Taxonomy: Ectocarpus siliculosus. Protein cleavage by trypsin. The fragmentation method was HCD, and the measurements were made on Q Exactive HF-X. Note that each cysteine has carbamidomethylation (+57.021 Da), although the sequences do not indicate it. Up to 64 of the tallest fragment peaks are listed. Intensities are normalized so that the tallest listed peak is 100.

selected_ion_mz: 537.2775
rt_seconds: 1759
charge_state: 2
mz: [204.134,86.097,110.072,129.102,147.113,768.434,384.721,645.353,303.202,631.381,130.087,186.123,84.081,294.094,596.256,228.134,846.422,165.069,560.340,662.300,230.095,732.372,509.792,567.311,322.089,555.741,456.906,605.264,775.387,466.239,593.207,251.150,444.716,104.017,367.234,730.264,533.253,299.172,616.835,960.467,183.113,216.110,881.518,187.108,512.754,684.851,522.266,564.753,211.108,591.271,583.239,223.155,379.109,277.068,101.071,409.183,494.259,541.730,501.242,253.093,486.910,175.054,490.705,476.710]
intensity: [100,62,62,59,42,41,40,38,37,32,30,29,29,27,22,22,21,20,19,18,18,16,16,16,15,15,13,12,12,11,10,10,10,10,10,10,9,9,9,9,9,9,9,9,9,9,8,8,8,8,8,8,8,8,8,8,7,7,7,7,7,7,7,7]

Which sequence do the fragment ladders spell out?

Precursor m/z 537.2775, charge 2+, neutral mass 1072.540 Da.

Here is the y series, read from the C-terminus and starting from water plus a proton (19.018):
y1 147.113: +128.095 = K
y? 533.253: +386.140 = an unassigned stretch
y? 662.300: +129.047 = E
y? 775.387: +113.087 = L/I
y? 846.422: +71.035 = A
y? 960.467: +114.045 = N
From: last y ion; to: whole peptide (MH+); difference: 113.08 = L/I

b ions in order from the N-terminus, measured from a proton (1.007):
b2 228.134: +227.127 = a gap consistent with A + R, or L/I + N, or Q + V
b3 299.172: +71.038 = A

Putting the steps together: LNALE<386.140>K. This is not a full sequence. L = Leu or Ile.

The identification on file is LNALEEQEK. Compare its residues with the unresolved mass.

EQE accounts for the 386.140 gap (calc. 386.144).
Calculated mass 1072.540 Da; observed 1072.540 Da.

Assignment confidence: very strong
Ion assignments: K-17 immonium at 84.08, L/I immonium at 86.10, Q immonium at 101.07, y1-18 at 129.10, y1-17 at 130.09, y1 at 147.11, b2-17 at 211.11, b2 at 228.13, b3 at 299.17, y4 at 533.25, y5 at 662.30, y6 at 775.39, y7 at 846.42, y8 at 960.47